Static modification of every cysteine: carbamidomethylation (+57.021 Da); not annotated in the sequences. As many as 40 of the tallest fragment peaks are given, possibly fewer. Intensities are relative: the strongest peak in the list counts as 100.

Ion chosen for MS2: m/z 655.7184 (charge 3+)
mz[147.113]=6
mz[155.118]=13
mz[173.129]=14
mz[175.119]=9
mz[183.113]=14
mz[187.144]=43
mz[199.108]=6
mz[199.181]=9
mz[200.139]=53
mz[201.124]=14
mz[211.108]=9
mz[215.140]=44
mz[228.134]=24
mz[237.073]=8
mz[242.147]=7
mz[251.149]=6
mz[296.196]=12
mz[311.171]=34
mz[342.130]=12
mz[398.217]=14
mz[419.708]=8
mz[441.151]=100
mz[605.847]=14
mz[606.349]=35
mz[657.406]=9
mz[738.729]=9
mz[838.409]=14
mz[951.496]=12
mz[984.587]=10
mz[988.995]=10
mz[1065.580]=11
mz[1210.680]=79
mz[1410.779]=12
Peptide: NLTILSLPEDVLFHILK (0.90)
PTMs: none
Chemical formula: C93H153N21O25
Error: -0.7 ppm
Cleavages seen: 6 of 16
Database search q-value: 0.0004
Stretches of unproven order: N1-L2, T3-L7, P8-E9, D10-L12, F13-H14
Labelled peaks: y10+ = 1210.680, a2+ = 200.139, int. LT = 215.140, y3++ = 187.144, b3-H2O+ = 311.171, b2+ = 228.134, int. LS-CO = 173.129, y10++ = 605.847, int. LS = 201.124, int. LS-H2O = 183.113, int. LFH = 398.217, int. PED = 342.130, y8+ = 984.587, y5+ = 657.406, b2-NH3+ = 211.108, int. HI = 251.149, y1+ = 147.113

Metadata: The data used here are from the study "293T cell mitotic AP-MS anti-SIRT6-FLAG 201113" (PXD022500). The sample under study is from Homo sapiens. Protein cleavage by trypsin. For these measurements the instrument was Q Exactive HF and fragmentation was done by HCD.